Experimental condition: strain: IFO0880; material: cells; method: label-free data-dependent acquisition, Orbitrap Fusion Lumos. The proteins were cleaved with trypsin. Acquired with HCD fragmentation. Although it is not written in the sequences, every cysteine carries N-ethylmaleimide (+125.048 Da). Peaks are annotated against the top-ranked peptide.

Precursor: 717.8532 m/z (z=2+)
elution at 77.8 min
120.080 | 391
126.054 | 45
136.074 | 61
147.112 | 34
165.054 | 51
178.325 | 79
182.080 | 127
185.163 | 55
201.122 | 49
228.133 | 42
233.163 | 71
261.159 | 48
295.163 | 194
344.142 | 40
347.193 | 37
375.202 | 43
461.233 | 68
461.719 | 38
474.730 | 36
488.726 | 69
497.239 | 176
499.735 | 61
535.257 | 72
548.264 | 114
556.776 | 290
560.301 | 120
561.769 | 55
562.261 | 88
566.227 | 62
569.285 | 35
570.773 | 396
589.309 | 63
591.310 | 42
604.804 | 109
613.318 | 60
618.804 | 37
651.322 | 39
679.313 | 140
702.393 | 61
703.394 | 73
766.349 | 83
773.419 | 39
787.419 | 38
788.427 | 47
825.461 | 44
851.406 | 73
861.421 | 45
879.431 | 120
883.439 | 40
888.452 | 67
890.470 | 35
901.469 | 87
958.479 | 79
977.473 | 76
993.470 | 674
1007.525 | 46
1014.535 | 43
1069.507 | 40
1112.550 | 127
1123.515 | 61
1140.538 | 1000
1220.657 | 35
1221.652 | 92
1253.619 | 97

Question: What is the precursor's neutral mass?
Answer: By the relation M = (m/z − 1.00728) × 2, M is 1433.692 Da.

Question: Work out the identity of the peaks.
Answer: y1 +Y = 182.080; y2 +L = 295.163; b6 = 566.227; b7 +I = 679.313; b8 +S = 766.349; b9 +L = 879.431; b10 +N = 993.470; b10++ = 497.239; b11 +F = 1140.538; b11++ = 570.773; b12 +L = 1253.619; b9-H2O = 861.421; b10-NH3++ = 488.726; b11-NH3 = 1123.515; b11-H2O++ = 561.769; b11-NH3++ = 562.261; b12-NH3++ = 618.804; a7 = 651.322; a11 = 1112.550; internal IS = 201.122; internal LN = 228.133; internal FL-CO = 233.163; internal FL = 261.159; internal LNF = 375.202; Imm-F = 120.080; Imm-Y = 136.074

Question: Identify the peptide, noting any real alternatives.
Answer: AADGNHISLNFLY
Assignment confidence: 0.99

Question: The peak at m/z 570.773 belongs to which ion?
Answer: The signal at m/z 570.773 corresponds to b11++, namely the first 11 residues (AADGNHISLNF), charge 2+.